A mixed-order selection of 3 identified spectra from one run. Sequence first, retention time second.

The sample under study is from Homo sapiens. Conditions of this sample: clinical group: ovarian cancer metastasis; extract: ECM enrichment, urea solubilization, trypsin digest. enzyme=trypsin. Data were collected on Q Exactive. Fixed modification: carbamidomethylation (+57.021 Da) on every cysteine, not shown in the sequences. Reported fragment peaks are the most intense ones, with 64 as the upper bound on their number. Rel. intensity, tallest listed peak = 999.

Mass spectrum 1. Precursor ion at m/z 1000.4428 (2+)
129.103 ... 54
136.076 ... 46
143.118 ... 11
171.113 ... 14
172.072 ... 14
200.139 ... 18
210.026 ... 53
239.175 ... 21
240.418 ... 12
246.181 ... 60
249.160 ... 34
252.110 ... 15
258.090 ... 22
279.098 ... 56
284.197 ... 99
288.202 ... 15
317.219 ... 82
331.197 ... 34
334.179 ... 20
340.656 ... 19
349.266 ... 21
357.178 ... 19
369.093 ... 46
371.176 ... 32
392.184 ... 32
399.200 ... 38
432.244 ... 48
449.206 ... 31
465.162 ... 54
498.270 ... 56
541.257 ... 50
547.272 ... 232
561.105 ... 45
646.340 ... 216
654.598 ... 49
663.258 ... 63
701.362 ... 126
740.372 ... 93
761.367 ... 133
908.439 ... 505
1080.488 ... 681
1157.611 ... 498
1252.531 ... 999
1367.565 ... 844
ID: LGIYDADGDGDFDVDDAKV - 0.99
Peak assignments: y2 at 246.18 | y3 at 317.22 | y4 at 432.24 | y5 at 547.27 | y6 at 646.34 | y7 at 761.37 | y8 at 908.44 | y10 at 1080.49 | y12 at 1252.53 | y13 at 1367.57 | b2 at 171.11 | b3 at 284.20 | a2 at 143.12 | internal AK at 200.14 | internal YD at 279.10 | internal GIY at 334.18 | internal IYD at 392.18 | internal GIYD at 449.21 | internal YDAD at 465.16 | immonium Y at 136.08
RT: 92.7 min

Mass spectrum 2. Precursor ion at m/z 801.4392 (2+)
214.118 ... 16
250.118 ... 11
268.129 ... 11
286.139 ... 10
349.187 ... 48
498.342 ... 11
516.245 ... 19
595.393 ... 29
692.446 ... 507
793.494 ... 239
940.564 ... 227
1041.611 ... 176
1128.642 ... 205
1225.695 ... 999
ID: VGGYPSTFTPPPLLR - 0.99
Peak assignments: y4 at 498.34 | y5 at 595.39 | y6 at 692.45 | y7 at 793.49 | y8 at 940.56 | y9 at 1041.61 | y10 at 1128.64 | y11 at 1225.70 | b3 at 214.12 | internal PST-18 at 268.13 | internal PST at 286.14
RT: 93.8 min

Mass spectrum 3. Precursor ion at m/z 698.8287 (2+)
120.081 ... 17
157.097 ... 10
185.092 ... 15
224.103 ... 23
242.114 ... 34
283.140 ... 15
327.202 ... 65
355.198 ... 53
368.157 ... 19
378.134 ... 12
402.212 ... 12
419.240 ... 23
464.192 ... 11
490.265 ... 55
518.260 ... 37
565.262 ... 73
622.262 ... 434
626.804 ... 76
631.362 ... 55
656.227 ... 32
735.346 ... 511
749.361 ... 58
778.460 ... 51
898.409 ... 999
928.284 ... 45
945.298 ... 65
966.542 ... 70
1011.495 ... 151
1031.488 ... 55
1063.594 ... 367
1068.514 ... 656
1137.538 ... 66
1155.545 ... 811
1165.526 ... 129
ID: [+43.0058]-TPSGLYLGTCER - 0.85
Peak assignments: y3 at 464.19 | y5 at 622.26 | y6 at 735.35 | y7 at 898.41 | y8 at 1011.50 | y9 at 1068.51 | y10 at 1155.55 | y11(2+) at 626.80 | b2 at 242.11 | y10-18 at 1137.54 | b2-18 at 224.10 | b4-18 at 368.16 | internal PS-28 at 157.10 | internal PS at 185.09 | internal PSGL at 355.20 | internal PSGLY at 518.26
RT: 79.2 min